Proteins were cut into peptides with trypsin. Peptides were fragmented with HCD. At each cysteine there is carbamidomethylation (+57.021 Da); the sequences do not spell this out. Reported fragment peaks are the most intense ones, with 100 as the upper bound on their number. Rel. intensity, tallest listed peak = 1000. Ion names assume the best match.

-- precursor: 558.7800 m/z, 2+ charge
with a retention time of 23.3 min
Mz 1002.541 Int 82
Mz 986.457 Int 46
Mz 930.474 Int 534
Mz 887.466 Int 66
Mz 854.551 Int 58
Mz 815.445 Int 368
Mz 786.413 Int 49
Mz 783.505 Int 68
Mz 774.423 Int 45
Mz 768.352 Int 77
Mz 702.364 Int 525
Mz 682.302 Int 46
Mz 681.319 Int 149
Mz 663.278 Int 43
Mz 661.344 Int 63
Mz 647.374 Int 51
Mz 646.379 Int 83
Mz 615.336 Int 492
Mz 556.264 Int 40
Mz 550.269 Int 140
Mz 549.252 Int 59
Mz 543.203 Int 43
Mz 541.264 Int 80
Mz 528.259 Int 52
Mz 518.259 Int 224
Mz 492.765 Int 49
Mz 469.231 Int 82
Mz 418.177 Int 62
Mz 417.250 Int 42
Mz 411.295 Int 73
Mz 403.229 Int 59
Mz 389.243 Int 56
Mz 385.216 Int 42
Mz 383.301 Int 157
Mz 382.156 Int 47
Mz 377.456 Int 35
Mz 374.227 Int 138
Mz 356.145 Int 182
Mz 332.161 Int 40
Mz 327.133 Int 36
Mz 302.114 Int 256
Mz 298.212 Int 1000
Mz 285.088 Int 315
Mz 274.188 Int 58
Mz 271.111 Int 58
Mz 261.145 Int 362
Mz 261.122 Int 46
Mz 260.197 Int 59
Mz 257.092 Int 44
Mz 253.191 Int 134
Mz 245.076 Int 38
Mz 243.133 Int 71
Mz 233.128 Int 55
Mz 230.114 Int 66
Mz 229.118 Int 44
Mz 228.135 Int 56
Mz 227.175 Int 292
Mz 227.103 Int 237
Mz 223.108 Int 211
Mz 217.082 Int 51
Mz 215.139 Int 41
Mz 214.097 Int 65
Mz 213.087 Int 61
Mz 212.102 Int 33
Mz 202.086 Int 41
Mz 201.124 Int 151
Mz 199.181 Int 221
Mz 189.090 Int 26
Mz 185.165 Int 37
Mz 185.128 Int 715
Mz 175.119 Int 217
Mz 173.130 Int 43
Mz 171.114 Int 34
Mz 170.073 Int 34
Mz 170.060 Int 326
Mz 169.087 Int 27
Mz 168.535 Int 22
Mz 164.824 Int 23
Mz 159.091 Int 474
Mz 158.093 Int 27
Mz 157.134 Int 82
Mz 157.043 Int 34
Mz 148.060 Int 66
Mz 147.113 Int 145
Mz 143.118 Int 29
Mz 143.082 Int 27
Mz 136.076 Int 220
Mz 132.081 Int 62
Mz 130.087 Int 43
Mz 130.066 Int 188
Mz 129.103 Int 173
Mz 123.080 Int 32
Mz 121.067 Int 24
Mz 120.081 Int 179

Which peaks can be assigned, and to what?
147.113	y1 +K
260.197	y2 +I
389.243	y3 +Q[+0.9840]
615.336	y5 +PE
702.364	y6 +S
815.445	y7 +L
930.474	y8 +D
302.114	b2 +WD
129.103	y1-H2O
130.087	y1-NH3
550.269	prec-NH3²⁺
356.145	int(PEQ[+0.9840])
469.231	int(PEQ[+0.9840]I)
159.091	W immonium

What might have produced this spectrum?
{"WDLSPEQ[+0.9840]IK": "99%"}

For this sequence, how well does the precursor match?
The mass error is -4.0 ppm, as the calculated m/z is 558.7822.

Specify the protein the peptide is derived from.
Neurolysin, mitochondrial (NLN, Q9BYT8), residues 50 to 58.

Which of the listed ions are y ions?
y1, y2, y3, y5, y6, y7 and y8.

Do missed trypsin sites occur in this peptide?
Missed sites: 0.